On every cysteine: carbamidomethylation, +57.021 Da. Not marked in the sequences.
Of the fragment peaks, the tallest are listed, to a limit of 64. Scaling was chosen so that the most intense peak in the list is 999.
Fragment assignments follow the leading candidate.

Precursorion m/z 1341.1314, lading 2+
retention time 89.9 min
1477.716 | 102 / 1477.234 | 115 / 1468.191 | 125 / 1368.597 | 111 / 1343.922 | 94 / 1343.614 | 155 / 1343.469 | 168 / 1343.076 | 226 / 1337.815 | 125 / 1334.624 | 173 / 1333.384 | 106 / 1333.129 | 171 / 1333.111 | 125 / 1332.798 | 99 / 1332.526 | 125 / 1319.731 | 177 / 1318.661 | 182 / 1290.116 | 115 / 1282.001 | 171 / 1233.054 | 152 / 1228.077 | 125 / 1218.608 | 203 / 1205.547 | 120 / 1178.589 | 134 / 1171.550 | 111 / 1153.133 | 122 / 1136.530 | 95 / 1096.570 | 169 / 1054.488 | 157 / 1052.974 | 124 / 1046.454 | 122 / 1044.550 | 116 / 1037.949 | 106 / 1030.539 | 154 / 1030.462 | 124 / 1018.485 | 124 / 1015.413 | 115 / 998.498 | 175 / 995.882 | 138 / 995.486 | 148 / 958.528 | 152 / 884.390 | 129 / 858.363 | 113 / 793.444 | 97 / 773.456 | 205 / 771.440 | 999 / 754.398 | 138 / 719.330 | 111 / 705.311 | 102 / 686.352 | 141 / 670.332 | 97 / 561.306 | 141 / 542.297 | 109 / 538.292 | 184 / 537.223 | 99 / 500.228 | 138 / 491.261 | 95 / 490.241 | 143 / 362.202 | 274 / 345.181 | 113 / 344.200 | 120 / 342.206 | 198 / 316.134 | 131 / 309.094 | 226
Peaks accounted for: y3 = 362.202, y5 = 561.306, y7 = 771.440, y9 = 1044.550, b3 = 342.206, b10 = 1218.608, b12 = 1477.716, y3-H2O = 344.200, y3-NH3 = 345.181, y7-NH3 = 754.398, y17-NH3++ = 1054.488
Rank 1: DILSQQYEQLVCCSWPIAQQSK (prob. 0.90)
Calculated mass: 2680.2625 Da | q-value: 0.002

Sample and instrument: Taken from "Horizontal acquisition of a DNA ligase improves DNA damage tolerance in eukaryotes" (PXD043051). Sample source (organism): Adineta vaga. Sample details: material: whole animal soluble protein extract. enzyme=trypsin. Instrument used: timsTOF Pro.